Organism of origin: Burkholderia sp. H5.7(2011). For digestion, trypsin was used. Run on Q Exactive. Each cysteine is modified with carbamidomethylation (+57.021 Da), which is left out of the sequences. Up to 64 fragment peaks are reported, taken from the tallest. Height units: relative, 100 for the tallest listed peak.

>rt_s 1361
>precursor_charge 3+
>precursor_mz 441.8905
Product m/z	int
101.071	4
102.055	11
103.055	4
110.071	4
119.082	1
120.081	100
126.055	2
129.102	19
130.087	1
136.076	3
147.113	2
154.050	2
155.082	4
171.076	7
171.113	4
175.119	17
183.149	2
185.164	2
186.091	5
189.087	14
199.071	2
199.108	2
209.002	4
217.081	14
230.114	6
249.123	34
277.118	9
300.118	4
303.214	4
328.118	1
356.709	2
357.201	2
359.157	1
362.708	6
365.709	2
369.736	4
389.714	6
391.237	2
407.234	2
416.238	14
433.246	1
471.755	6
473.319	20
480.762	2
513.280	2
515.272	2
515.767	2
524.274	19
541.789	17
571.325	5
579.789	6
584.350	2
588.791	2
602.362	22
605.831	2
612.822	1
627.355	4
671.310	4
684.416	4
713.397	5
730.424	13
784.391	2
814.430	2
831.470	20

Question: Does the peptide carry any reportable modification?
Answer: The answer is no.

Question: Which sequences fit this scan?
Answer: FESETQEGLKR 99%

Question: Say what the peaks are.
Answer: y1 (175.119), y2 (303.214), y4 (473.319), y5 (602.362), y6 (730.424), y7 (831.470), y7++ (416.238), y8++ (480.762), y9++ (524.274), y10++ (588.791), b2 (277.118), y5-H2O (584.350), y6-NH3 (713.397), y6-H2O++ (356.709), y6-NH3++ (357.201), y7-H2O++ (407.234), y8-H2O++ (471.755), y9-H2O++ (515.272), y9-NH3++ (515.767), y10-H2O++ (579.789), a2 (249.123), internal GL (171.113), internal ES-CO (189.087), internal ES-H2O (199.071), internal ES (217.081), internal TQ (230.114), internal ETQ (359.157), imm(Q) (101.071), imm(E) (102.055), imm(F) (120.081)

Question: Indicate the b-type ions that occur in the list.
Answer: b2.

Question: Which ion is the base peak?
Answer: The m/z 120.081 peak is imm(F), meaning the immonium ion of phenylalanine.